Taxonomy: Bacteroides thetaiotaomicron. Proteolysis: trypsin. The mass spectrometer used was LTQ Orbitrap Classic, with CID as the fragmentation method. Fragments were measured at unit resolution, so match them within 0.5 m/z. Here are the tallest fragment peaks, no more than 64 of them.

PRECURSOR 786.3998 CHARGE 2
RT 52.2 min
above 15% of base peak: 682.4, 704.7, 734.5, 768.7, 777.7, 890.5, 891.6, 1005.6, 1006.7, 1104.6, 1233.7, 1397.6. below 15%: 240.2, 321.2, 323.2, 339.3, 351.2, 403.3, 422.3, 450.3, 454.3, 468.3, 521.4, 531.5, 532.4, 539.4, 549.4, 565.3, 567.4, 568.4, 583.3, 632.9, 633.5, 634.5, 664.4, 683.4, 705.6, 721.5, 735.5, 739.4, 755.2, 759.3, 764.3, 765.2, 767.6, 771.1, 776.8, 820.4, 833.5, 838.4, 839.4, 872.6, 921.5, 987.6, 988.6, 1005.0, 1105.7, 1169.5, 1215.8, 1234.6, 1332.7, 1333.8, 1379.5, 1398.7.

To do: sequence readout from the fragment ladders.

With m/z 786.3998 and charge 2+, the precursor has a neutral mass of 1570.785 Da.

Beginning at water plus a proton (19.018), read the y ions from the C-terminus:
y? 403.3: +384.3 = an open gap
y? 532.4: +129.1 = E
y? 633.5: +101.1 = T
y? 734.5: +101.0 = T
y? 833.5: +99.0 = V
y? 890.5: +57.0 = G
y? 1005.6: +115.1 = D
y? 1104.6: +99.0 = V
y? 1233.7: +129.1 = E
y? 1332.7: +99.0 = V
From the end of the y ladder to the whole peptide (MH+): 239.1 = an open gap

b series, reading in from the N-terminus, initial value a proton (1.007):
b? 240.2: +239.2 = an open gap
b? 339.3: +99.1 = V
b? 468.3: +129.0 = E
b? 567.4: +99.1 = V
b? 682.4: +115.0 = D
b? 739.4: +57.0 = G
b? 838.4: +99.0 = V
b? 1169.5: +331.1 = an open gap
b? 1397.6: +228.1 = a gap that could be D + L/I, or E + V, or M + P, or N + N
Last b ion to whole peptide (MH+, less water): 156.2 = R

Result: {239.2}VEVDGVTTE{228.1}R, incomplete where a mass is shown.

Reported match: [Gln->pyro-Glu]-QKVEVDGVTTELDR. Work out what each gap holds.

The gap of 239.2 is [Gln->pyro-Glu]-QK, calculated 239.127.
The gap of 228.1 is LD, calculated 228.111.
Calculated mass 1570.784 Da; observed 1570.785 Da.

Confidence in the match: very high, 99%
Assigned peaks:
| m/z | ion |
|---|---|
| 240.2 | b2 |
| 321.2 | b3-H2O |
| 339.3 | b3 |
| 403.3 | y3 |
| 450.3 | b4-H2O |
| 468.3 | b4 |
| 532.4 | y4 |
| 539.4 | a5 |
| 549.4 | b5-H2O |
| 567.4 | b5 |
| 568.4 | b5 isotope |
| 633.5 | y5 |
| 634.5 | y5 isotope |
| 664.4 | b6-H2O |
| 682.4 | b6 |
| 683.4 | b6 isotope |
| 721.5 | b7-H2O |
| 734.5 | y6 |
| 735.5 | y6 isotope |
| 739.4 | b7 |
| 777.7 | prec-H2O^2+ |
| 820.4 | b8-H2O |
| 833.5 | y7 |
| 838.4 | b8 |
| 839.4 | b8 isotope |
| 872.6 | y8-H2O |
| 890.5 | y8 |
| 891.6 | y8 isotope |
| 921.5 | b9-H2O |
| 987.6 | y9-H2O |
| 1005.6 | y9 |
| 1006.7 | y9 isotope |
| 1104.6 | y10 |
| 1105.7 | y10 isotope |
| 1169.5 | b11 |
| 1215.8 | y11-H2O |
| 1233.7 | y11 |
| 1234.6 | y11 isotope |
| 1332.7 | y12 |
| 1333.8 | y12 isotope |
| 1397.6 | b13 |
| 1398.7 | b13 isotope |